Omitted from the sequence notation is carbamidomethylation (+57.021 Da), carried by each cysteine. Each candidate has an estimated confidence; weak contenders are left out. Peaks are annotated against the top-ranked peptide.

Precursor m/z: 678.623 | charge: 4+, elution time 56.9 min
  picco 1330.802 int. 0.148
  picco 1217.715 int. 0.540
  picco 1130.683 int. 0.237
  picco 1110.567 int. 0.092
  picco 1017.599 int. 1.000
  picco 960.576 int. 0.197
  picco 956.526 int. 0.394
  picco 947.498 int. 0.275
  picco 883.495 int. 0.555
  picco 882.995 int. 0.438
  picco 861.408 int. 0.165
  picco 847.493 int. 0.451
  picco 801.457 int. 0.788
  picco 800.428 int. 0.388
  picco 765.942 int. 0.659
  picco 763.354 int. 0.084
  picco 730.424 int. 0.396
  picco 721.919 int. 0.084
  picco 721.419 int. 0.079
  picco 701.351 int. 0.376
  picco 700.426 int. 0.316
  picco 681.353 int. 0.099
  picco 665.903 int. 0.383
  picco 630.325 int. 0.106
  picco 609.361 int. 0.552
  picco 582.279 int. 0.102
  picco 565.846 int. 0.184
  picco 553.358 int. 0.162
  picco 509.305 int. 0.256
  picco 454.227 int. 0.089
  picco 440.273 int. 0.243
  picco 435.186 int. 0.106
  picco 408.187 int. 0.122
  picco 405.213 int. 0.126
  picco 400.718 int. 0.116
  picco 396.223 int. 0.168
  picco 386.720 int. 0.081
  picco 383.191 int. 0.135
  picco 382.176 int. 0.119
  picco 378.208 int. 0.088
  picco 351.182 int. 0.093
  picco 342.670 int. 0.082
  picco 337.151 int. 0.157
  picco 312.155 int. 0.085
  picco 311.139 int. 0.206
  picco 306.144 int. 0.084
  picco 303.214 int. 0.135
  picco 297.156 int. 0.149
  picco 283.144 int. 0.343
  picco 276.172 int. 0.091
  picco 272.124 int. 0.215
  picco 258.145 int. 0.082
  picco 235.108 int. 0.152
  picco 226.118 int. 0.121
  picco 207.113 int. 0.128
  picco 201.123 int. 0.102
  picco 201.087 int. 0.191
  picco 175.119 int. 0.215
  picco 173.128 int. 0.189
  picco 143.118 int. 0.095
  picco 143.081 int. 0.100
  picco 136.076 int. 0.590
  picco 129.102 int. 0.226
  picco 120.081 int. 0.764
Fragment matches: 175.12 is y1 +R, 303.21 is y2 +K, 440.27 is y3 +H, 553.36 is y4 +L, 700.43 is y5 +F, 847.49 is y6 +F, 960.58 is y7 +L, 1017.60 is y8 +G, 509.31 is y8²⁺, 1130.68 is y9 +I, 565.85 is y9²⁺, 1217.72 is y10 +S, 609.36 is y10²⁺, 1330.80 is y11 +I, 665.90 is y11²⁺, 730.42 is y12²⁺ +E, 765.94 is y13²⁺ +A, 801.46 is y14²⁺ +A, 883.00 is y15²⁺ +Y, 956.53 is y16²⁺ +F, 276.17 is b2 +FK, 405.21 is b3 +E, 630.33 is b5 +PQ, 351.18 is b6²⁺ +A, 800.43 is b7 +V, 400.72 is b7²⁺, 947.50 is b8 +F, 1110.57 is b9 +Y, 721.42 is y12-H2O²⁺, 342.67 is b6-NH3²⁺, 143.08 is int(AA), 173.13 is int(IS-CO), 201.09 is int(AE), 201.12 is int(IS), 207.11 is int(YA-CO), 226.12 is int(PQ), 235.11 is int(YA), 258.15 is int(KE), 272.12 is int(AAE), 283.14 is int(FY-CO), 297.16 is int(PQA), 306.14 is int(YAA), 311.14 is int(FY), 382.18 is int(FYA), 396.22 is int(PQAV), 435.19 is int(YAAE), 120.08 is immonium F, 136.08 is immonium Y, 721.92 is y12-H2O²⁺ M+1, 883.50 is y15²⁺ M+1
Likeliest peptide: FKEPQAVFYAAEISIGLFFLHKR [very high, 99%]
PTMs: none
Chemical formula: C132H195N31O31
Theoretical neutral mass: 2710.4635 Da
Share of listed intensity explained: 88%
Bonds covered: 20 of 22
Protein: Protein kinase C alpha type (PRKCA, P17252)
Order not shown by the fragments: F1-K2, P4-Q5

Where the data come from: The sample derives from Homo sapiens. Cleaved with trypsin. Fragmentation = HCD.